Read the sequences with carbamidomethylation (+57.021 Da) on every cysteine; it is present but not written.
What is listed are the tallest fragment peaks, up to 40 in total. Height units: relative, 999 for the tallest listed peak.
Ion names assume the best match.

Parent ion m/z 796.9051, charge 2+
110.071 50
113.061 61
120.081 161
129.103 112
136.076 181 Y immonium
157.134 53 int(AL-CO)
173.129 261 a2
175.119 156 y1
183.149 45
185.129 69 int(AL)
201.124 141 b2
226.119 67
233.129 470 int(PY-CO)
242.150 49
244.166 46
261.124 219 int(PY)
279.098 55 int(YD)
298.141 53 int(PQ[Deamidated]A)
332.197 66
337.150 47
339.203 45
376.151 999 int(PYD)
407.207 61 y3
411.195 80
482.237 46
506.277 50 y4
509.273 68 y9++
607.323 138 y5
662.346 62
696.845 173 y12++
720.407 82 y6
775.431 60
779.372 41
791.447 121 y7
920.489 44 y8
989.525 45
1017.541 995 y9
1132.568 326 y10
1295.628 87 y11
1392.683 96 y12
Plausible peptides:
1) SLPYDPQ[Deamidated]ALTVTMR	0.99
PTMs: deamidation on Q7; Formula: C70H113N17O23S; Theoretical neutral mass: 1591.7916 Da; Cleavages seen: 11 of 13; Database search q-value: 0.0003; Order taken from the database: S1-L2, T12-M13

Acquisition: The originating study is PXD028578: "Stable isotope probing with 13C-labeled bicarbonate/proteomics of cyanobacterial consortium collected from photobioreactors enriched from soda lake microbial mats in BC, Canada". Proteolytic enzyme: trypsin. Fragmentation: HCD; instrument: Q Exactive.